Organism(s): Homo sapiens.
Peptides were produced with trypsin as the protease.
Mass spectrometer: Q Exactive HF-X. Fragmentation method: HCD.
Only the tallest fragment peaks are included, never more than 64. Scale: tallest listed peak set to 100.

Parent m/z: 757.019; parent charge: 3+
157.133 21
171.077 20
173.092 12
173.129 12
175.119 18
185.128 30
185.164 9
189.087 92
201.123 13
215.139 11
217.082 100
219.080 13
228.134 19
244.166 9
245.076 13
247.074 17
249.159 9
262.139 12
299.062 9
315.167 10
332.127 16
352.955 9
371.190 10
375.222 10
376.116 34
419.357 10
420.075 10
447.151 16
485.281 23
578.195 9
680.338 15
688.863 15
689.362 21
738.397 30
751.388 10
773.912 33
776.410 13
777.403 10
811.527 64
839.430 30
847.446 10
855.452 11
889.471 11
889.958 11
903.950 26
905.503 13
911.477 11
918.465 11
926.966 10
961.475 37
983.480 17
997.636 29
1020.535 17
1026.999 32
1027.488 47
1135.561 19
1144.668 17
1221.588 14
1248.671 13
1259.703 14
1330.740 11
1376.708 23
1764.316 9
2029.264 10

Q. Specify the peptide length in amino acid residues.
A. 19 residues long.

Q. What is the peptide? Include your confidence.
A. SEMDEMAVQLDDVFRQLDK (99%)

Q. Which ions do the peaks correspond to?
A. a2 = 189.09; b2 = 217.08; int. MD-CO = 219.08; int. VQ = 228.13; int. DE = 245.08; int. MD = 247.07; y2 = 262.14; int. EMA = 332.13; y3 = 375.22; int. EMD = 376.12; int. DEMA = 447.15; y4-H2O = 485.28; y11-NH3^2 = 680.34; y11^2 = 688.86; y11^2+i = 689.36; y12^2 = 738.40; y13^2 = 773.91; y14^2 = 839.43; y15^2 = 903.95; y7 = 905.50; y16^2 = 961.48; y8 = 1020.54; y17^2 = 1027.00; y9 = 1135.56; y10 = 1248.67; y11 = 1376.71

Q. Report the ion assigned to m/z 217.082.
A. m/z 217.082 is due to b2, that is, the first 2 residues (SE), charge 1+.